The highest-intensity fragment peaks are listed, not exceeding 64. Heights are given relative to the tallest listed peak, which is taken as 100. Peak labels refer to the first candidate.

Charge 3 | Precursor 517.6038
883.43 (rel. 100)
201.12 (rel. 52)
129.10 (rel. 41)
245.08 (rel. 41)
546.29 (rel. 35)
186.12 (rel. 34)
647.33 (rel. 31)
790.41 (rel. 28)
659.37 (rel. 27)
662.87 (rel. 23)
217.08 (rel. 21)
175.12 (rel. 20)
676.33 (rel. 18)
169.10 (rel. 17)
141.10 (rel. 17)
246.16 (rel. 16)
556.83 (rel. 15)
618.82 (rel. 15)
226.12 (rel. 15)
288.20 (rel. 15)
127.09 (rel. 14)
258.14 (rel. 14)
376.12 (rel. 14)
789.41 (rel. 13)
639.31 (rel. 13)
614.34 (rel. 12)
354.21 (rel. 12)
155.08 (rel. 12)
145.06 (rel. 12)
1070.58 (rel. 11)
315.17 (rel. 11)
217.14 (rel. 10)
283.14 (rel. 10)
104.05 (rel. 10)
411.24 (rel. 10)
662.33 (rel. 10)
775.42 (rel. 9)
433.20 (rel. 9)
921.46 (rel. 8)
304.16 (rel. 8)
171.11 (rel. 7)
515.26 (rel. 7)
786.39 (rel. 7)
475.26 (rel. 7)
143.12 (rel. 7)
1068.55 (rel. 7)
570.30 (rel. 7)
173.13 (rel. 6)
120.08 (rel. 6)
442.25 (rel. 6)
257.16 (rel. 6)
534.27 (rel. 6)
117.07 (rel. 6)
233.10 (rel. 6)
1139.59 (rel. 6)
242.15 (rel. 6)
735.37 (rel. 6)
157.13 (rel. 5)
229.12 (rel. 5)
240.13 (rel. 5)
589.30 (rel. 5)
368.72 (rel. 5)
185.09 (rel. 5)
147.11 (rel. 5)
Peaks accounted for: a2 (117.07), F immonium (120.08), b2 (145.06), y1 (175.12), y3^2 (226.12), b3-H2O (240.13), int. AGK (257.16), b3 (258.14), int. GPAG (283.14), y2 (304.16), b4 (315.17), int. PAGK (354.21), y4-H2O (534.27), y10^2 (570.30), y11^2 (618.82), y5 (639.31), y12^2 (647.33), y7 (883.43), y9 (1068.55)
Rank 1: SGLGPAGKPFSTFER, 0.99
Theoretical neutral mass: 1549.7889 Da; Backbone bonds with an ion: 10 of 14; Neutral mass: 1549.790 Da; Stretches of unproven order: S1-G2, G7-K8, P9-F10, S11-T12
Probable second peptide in the scan: DEMILEER [z=2] - b2 (245.08), b3 (376.12), y3 (433.20), y4 (546.29), y5 (659.37), y6 (790.41)

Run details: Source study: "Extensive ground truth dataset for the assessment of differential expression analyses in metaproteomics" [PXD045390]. enzyme=trypsin. Fragmentation: HCD; instrument: Orbitrap Exploris 480.